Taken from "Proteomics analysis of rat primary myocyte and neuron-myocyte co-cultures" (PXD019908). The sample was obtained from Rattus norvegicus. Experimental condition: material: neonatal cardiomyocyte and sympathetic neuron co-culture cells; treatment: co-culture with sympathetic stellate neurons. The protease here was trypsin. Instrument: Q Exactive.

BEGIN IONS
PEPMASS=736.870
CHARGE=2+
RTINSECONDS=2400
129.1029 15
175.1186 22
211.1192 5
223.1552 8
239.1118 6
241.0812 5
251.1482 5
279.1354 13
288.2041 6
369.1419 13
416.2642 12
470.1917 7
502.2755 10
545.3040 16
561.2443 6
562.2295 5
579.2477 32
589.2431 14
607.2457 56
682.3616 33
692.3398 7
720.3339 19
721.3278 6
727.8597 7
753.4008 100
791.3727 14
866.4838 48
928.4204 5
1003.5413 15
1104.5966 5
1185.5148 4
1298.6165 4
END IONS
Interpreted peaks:
| m/z | ion |
|---|---|
| 175.1186 | y1 |
| 211.1192 | int(TH-28) |
| 223.1552 | int(HI-28) |
| 239.1118 | int(TH) |
| 241.0812 | b2 |
| 251.1482 | int(HI) |
| 288.2041 | y2 |
| 369.1419 | b3 |
| 416.2642 | y3 |
| 470.1917 | b4 |
| 502.2755 | y8^2+ |
| 545.3040 | y4 |
| 589.2431 | b5-18 |
| 607.2457 | b5 |
| 682.3616 | y5 |
| 692.3398 | a6 |
| 720.3339 | b6 |
| 727.8597 | precursor-18^2+ |
| 753.4008 | y6 |
| 791.3727 | b7 |
| 866.4838 | y7 |
| 928.4204 | b8 |
| 1003.5413 | y8 |
| 1104.5966 | y9 |
| 1185.5148 | b10 |
| 1298.6165 | b11 |
Best hit: (pyro)-QEQTHIAHEQIR [0.90]
Modifications: cyclisation to pyroglutamate on the N-terminus; Elemental formula: C62H97N21O21; Theoretical neutral mass: 1471.7168 Da; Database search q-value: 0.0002; Protein match: Titin (Ttn, A0A8I5ZUN3); Residues: 145-156; Species: Rattus norvegicus; Observed mass: 1471.725 Da; Residues the ladder does not order: Q1-E2